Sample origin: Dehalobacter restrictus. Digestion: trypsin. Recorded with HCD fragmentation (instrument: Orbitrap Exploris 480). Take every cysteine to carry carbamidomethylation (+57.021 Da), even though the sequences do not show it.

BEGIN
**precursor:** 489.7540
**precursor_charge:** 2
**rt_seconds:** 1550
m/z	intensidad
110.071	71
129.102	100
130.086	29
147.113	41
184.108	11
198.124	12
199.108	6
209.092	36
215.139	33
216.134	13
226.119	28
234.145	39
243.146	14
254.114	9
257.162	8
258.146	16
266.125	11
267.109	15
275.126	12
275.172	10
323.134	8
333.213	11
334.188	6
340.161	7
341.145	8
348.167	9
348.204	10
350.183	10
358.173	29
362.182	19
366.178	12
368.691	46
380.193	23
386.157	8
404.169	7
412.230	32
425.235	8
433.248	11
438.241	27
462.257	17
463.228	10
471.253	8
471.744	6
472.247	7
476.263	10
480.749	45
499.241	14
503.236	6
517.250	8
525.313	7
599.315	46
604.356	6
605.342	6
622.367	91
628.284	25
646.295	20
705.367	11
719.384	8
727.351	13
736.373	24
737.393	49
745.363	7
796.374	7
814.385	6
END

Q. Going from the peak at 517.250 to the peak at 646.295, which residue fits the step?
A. The interval measures 129.045 and matches glutamate (E), residue mass 129.043.

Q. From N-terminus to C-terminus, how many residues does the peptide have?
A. It has 8 residues.

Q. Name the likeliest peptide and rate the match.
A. ELHHEVSK
Match probability: 99%

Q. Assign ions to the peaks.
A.
mz,ion
110.071,imm H
129.102,y1-H2O
130.086,y1-NH3
147.113,y1
215.139,a2
216.134,y2-H2O
234.145,y2
267.109,int HE
275.126,int HH
333.213,y3
348.167,int HEV-H2O
362.182,b3-H2O
366.178,int HEV
368.691,y6^2+
380.193,b3
386.157,int HHE-H2O
404.169,int HHE
425.235,y7^2+
462.257,y4
480.749,precursor-H2O^2+
499.241,b4-H2O
503.236,int HHEV
517.250,b4
599.315,y5
628.284,b5-H2O
646.295,b5
727.351,b6-H2O
736.373,y6
745.363,b6
814.385,b7-H2O
Probable second peptide in the scan: NKDPIHQK, charge 2, m/z 490.27; its peaks: b2 243.146, y2 275.172, b3 358.173, y3 412.230, y4 525.313, y5 622.367, b6 705.367, y6 737.393